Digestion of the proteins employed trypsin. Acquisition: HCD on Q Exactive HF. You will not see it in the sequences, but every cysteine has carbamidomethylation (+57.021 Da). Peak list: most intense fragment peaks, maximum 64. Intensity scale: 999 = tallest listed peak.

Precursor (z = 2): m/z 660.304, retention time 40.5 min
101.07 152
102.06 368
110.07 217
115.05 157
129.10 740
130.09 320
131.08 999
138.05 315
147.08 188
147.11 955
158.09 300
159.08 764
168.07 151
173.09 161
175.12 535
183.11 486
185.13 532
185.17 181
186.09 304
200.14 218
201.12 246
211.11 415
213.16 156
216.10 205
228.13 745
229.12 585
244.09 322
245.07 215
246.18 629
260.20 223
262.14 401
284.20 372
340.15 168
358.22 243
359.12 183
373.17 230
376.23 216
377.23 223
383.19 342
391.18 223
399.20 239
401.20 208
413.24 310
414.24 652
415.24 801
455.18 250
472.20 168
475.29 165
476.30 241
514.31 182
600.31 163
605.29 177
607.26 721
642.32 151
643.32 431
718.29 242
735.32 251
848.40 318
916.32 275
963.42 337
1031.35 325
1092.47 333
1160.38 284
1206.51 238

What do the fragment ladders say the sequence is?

Taking the precursor at m/z 660.304 with its charge of 2+, we get a neutral mass of 1318.593 Da.

Stepping through the y ions from the C-terminus, beginning from water plus a proton (19.018):
y1 147.11: +128.09 = K
y2 262.14: +115.03 = D
y3 391.18: +129.04 = E
y5 607.26: +216.08 = maybe D + T, or E + S; order not shown
y6 735.32: +128.06 = Q
y7 848.40: +113.08 = L/I
y8 963.42: +115.02 = D
y9 1092.47: +129.05 = E
y10 1206.51: +114.04 = N
Last y -> MH+ (whole peptide): 113.09 = L/I

b series, read from the N-terminus, beginning at a proton (1.007):
b2 228.13: +227.12 = maybe A + R, or L/I + N, or Q + V; order not shown
b4 472.20: +244.07 = maybe D + E, or M(+15.99) + P; order not shown

That gives LNEDLQ[216.08 Da]EDK; these steps do not settle the rest. I and L are not distinguished.

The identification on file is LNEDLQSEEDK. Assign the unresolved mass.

The gap of 216.08 is SE, calculated 216.075.
Peptide mass: 1318.589 Da (calculated).

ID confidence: 0.99
Marked peaks: 147.11 = y1, 262.14 = y2, 391.18 = y3, 607.26 = y5, 735.32 = y6, 848.40 = y7, 963.42 = y8, 1092.47 = y9, 1206.51 = y10, 228.13 = b2, 472.20 = b4, 129.10 = y1-H2O, 130.09 = y1-NH3, 373.17 = y3-H2O, 718.29 = y6-NH3, 211.11 = b2-NH3, 340.15 = b3-NH3, 455.18 = b4-NH3, 200.14 = a2, 359.12 = int NED, 101.07 = Q immonium, 102.06 = E immonium